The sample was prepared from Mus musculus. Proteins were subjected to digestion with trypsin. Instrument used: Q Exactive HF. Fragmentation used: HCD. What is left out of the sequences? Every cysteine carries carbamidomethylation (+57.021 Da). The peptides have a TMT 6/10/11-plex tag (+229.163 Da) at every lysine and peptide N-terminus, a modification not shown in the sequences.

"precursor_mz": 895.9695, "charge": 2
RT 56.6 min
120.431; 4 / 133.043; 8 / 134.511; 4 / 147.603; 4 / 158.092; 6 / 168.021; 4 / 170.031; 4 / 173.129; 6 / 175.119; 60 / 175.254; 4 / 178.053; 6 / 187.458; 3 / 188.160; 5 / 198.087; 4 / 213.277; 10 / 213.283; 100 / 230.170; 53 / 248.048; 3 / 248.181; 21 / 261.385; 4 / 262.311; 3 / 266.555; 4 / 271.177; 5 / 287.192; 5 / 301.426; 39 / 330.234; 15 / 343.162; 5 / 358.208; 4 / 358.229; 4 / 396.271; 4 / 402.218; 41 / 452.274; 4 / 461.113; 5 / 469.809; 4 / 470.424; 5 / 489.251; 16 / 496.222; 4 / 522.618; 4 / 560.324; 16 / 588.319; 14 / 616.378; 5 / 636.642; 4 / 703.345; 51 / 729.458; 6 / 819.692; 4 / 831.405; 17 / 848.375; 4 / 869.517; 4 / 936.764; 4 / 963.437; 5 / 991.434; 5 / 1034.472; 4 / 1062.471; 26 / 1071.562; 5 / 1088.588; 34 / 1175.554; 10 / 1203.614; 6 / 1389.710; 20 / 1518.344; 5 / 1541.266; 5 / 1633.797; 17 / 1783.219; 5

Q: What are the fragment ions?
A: 133.043 = C(cam) immonium; 158.092 = y1-NH3; 175.119 = y1; 230.170 = cleaved tag; 271.177 = y2-NH3; 287.192 = b1; 343.162 = int. VDQ; 358.208 = y3-NH3; 402.218 = b2; 489.251 = b3; 560.324 = a4; 588.319 = b4; 616.378 = y5; 703.345 = b5; 729.458 = y6; 831.405 = b6; 963.437 = a7; 991.434 = b7; 1034.472 = a8; 1062.471 = b8; 1071.562 = y9-NH3; 1088.588 = y9; 1175.554 = b9; 1203.614 = y10; 1389.710 = y12

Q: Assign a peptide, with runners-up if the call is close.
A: GDSVDQCALIQSIR - 99%

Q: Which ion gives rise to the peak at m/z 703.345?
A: What appears at m/z 703.345 is b5, namely the first 5 residues (GDSVD), charge 1+.

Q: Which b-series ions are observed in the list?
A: b1, b2, b3, b4, b5, b6, b7, b8 and b9.

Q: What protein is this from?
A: Collagen alpha-3(VI) chain (Col6a3, E9PWQ3), residues 2368 to 2381.